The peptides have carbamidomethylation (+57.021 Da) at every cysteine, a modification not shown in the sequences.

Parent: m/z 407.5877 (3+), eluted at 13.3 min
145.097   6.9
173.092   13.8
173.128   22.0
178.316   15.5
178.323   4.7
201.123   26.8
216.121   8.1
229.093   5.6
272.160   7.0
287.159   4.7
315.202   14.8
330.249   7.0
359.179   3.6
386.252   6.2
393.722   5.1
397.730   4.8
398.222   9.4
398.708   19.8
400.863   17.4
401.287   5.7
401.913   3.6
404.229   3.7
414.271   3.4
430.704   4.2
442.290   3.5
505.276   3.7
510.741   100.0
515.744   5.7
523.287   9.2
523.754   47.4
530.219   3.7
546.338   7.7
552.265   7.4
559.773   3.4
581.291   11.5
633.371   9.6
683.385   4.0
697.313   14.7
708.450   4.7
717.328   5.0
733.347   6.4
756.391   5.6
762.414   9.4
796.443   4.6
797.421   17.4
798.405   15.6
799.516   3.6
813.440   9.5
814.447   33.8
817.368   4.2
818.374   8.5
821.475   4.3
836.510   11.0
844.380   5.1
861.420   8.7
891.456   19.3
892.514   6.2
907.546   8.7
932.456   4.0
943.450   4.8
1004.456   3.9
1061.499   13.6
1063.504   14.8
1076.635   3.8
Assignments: 315.202 -> y6++, 386.252 -> z4, 821.475 -> z8, 892.514 -> z9, 1076.635 -> z11, 330.249 -> c3, 401.287 -> c4, 708.450 -> c7, 836.510 -> c8, 907.546 -> c9, 546.338 -> c11++, 201.123 -> y2-NH3, 401.913 -> precursor-NH3+++
Sequence: KAIAAHVQALAK (confidence 99%)
Mods: none; Calculated mass: 1219.7401 Da; Mass error: +1.0 ppm; Intensity explained: 16%; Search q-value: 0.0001; Neutral mass: 1219.741 Da; Order not fixed by the main ion series: A2-I3, A5-H6, L10-A11

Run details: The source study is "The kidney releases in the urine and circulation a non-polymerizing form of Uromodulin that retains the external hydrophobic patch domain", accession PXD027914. Experimental condition: organism: Homo sapiens; method: Orbitrap Fusion Lumos, trypsin digest, EThcD. Protein digestion was performed with trypsin. Acquired with EThcD fragmentation.